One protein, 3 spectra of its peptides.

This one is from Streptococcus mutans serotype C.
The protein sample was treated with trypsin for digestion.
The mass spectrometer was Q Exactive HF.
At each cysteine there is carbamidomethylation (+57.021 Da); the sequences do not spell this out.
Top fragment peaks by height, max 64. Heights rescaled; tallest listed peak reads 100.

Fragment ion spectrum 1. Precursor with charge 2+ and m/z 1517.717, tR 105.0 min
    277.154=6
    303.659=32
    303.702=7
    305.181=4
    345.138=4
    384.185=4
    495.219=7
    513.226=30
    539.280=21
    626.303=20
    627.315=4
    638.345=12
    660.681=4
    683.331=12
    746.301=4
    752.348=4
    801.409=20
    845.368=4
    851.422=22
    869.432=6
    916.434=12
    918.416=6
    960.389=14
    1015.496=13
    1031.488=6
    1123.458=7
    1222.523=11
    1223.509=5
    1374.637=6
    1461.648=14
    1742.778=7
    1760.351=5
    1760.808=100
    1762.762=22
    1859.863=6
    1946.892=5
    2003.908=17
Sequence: IYEPASGAELGSVPAMSTEEVDYVYASAK (99%)
Assigned peaks: y3 = 305.181, y5 = 539.280, y6 = 638.345, y7 = 801.409, y8 = 916.434, y9 = 1015.496, y12 = 1374.637, y13 = 1461.648, y16 = 1760.808, y17 = 1859.863, y18 = 1946.892, y19 = 2003.908, b2 = 277.154, b9 = 918.416, b10 = 1031.488, y16-H2O = 1742.778, int SGAE = 345.138, int PASGA = 384.185, int PASGAE = 513.226

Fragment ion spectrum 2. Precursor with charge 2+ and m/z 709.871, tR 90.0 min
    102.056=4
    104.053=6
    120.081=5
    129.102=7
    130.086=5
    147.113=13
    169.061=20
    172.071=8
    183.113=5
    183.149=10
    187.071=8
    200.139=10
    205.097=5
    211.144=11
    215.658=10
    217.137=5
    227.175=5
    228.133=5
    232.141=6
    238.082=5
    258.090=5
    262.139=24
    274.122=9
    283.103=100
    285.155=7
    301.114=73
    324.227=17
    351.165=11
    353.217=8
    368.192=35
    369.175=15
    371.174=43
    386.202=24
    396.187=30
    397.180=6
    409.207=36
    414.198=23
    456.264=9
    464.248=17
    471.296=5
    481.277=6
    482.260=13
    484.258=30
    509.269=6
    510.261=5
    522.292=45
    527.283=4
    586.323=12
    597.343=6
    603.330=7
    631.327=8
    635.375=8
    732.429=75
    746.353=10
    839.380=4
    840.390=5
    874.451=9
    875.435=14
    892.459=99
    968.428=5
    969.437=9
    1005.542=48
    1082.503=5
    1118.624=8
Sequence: EGNLICPILFDK (99%)
Assigned peaks: y1 = 147.113, y2 = 262.139, y3 = 409.207, y4 = 522.292, y5 = 635.375, y6 = 732.429, y7 = 892.459, y8 = 1005.542, y9 = 1118.624, b2 = 187.071, b3 = 301.114, b4 = 414.198, b5 = 527.283, y1-H2O = 129.102, y1-NH3 = 130.086, y7-H2O = 874.451, y7-NH3 = 875.435, b2-H2O = 169.061, b3-H2O = 283.103, b4-H2O = 396.187, b5-H2O = 509.269, a1 = 102.056, a4 = 386.202, int GN = 172.071, int PI-CO = 183.149, int NL-CO = 200.139, int PI = 211.144, int LI = 227.175, int NL = 228.133, int CP = 258.090, int IC = 274.122, int GNL = 285.155, int PIL = 324.227, int ICP = 371.174, int PILF = 471.296, int LICP = 484.258, int PILFD = 586.323, imm F = 120.081

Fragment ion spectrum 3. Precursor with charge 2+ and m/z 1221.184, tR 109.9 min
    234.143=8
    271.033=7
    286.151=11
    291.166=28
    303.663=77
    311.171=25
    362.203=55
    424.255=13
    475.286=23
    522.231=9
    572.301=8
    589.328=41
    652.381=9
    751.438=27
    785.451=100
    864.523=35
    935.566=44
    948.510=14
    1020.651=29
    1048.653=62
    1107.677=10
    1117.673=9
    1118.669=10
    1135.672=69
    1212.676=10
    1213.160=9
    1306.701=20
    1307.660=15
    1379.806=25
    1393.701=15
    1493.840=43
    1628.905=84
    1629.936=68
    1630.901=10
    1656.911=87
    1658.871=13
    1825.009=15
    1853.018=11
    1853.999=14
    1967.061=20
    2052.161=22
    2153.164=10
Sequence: REPVGLVLAISPFNYPVNLAGSK (99%)
Assigned peaks: y2 = 234.143, y3 = 291.166, y4 = 362.203, y5 = 475.286, y6 = 589.328, y8 = 785.451, y9 = 948.510, y12 = 1306.701, y13 = 1393.701, b2 = 286.151, b6 = 652.381, b7 = 751.438, b8 = 864.523, b9 = 935.566, b10 = 1048.653, b11 = 1135.672, b13 = 1379.806, b14 = 1493.840, b15 = 1656.911, b17 = 1853.018, b18 = 1967.061, y6-NH3 = 572.301, b11-H2O = 1117.673, b11-NH3 = 1118.669, a10 = 1020.651, a15 = 1628.905, precursor-NH3++ = 1212.676, int PVN = 311.171, int PVNL = 424.255, int PFNY = 522.231

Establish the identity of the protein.
NADP-dependent glyceraldehyde-3-phosphate dehydrogenase (gapN, Q59931).

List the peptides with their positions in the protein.
IYEPASGAELGSVPAMSTEEVDYVYASAK (22-50), REPVGLVLAISPFNYPVNLAGSK (141-163), EGNLICPILFDK (355-366).

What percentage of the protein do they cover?
13% (64 of 475 residues).